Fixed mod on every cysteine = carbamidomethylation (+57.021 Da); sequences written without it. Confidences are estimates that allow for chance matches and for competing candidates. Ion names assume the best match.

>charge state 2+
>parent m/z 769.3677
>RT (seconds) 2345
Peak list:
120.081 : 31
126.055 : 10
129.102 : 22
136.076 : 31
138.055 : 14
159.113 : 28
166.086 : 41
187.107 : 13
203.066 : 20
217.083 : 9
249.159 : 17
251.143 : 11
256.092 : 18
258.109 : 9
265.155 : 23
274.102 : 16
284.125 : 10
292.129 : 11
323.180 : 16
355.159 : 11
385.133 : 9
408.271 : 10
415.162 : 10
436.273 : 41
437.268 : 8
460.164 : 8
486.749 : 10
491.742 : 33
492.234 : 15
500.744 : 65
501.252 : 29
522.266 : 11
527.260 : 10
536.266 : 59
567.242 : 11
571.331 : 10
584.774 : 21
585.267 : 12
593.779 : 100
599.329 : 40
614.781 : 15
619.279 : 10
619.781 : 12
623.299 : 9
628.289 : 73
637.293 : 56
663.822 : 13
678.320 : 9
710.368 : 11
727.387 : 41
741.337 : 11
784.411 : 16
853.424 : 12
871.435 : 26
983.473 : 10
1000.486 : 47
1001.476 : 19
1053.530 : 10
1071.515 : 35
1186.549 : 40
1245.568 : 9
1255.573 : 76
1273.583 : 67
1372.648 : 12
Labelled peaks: 593.779 [b(11) 2+]; 1255.573 [b(12)-H2O]; 628.289 [b(12)-H2O 2+]; 1273.583 [b(12)]; 500.744 [b(9) 2+]; 536.266 [b(10) 2+]; 637.293 [b(12) 2+]; 1000.486 [b(9)]; 166.086 [y(1)]; 727.387 [b(6)]; 1186.549 [b(11)]; 599.329 [b(5)]; 1071.515 [b(10)]; 491.742 [b(9)-H2O 2+]; 120.081 [imm. F]; 136.076 [imm. Y]; 159.113 [SV-CO internal]; 871.435 [b(8)]; 265.155 [y(2)]; 584.774 [b(11)-H2O 2+]; 203.066 [DS internal]; 256.092 [GSE-H2O internal]; 784.411 [b(7)]; 323.180 [b(3)]; 274.102 [GSE internal]; 492.234 [b(9)-NH3 2+]; 187.107 [SV internal]; 1372.648 [b(13)]; 585.267 [b(11)-NH3 2+]; 853.424 [b(8)-H2O]; 292.129 [YQ internal]; 710.368 [b(6)-NH3]; 571.331 [a(5)]; 527.260 [b(10)-H2O 2+]; 678.320 [b(13)-NH3 2+]; 217.083 [SE internal]
Rank 1: KGHIYQGSEADSVF (confident)
Modified residues: none; Molecular formula: C68H100N18O23; Calculated mass: 1536.7209 Da; Mass error: -0.0 ppm; Bonds covered: 10 of 13; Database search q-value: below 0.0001; From protein: Complement C1q subcomponent subunit A (C1QA, P02745); Organism: Homo sapiens; Order not fixed by the main ion series: K1-H3, I4-Y5

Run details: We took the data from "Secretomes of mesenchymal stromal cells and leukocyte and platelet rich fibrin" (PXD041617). The sample was sourced from Homo sapiens. Sample details: material: L-PRF conditioned medium; extract: conditioned medium, 3 kDa ultrafiltration. Protein digestion was performed with trypsin. Instrument used: LTQ Orbitrap Elite. Fragmentation used: HCD.